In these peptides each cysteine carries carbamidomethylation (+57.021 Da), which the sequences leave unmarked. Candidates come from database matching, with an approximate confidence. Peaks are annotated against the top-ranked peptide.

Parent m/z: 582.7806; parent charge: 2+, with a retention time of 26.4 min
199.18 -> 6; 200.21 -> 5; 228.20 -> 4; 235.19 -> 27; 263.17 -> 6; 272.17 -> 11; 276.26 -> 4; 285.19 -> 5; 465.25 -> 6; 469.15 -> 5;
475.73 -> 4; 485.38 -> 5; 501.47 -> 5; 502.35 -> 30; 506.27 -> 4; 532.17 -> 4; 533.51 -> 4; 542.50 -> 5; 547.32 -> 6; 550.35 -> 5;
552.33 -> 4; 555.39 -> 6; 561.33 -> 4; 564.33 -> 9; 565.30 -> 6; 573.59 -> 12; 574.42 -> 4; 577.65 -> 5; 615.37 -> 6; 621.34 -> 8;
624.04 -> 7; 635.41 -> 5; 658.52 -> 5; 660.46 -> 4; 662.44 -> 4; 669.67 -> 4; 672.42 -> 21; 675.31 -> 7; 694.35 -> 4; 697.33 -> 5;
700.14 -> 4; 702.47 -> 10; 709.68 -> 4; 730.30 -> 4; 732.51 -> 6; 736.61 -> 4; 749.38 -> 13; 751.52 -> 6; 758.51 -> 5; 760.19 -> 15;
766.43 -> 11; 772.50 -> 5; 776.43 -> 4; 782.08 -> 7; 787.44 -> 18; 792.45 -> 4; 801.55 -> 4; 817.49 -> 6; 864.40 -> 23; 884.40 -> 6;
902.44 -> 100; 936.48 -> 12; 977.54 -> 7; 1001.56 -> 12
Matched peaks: 902.44 [y8] | 502.35 [y4] | 235.19 [a2] | 672.42 [y6] | 787.44 [y7] | 573.59 [parent-H2O(2+)] | 1001.56 [y9] | 615.37 [y5] | 263.17 [b2] | 884.40 [y8-H2O] | 465.25 [a4] | 550.35 [b5] | 276.26 [y2] | 532.17 [b5-H2O]
Candidate sequences:
#1 YVDDGLPETR	99%
Elemental formula: C50H77N13O19; Matched intensity: 45%; Backbone bonds with an ion: 7 of 9; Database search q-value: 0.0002; Order taken from the database: P7-E8, T9-R10

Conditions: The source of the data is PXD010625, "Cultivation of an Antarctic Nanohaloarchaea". The enzyme used for digestion was trypsin. Analysis was carried out on Orbitrap Fusion Lumos. The fragment scans are low resolution (about ±0.5 m/z).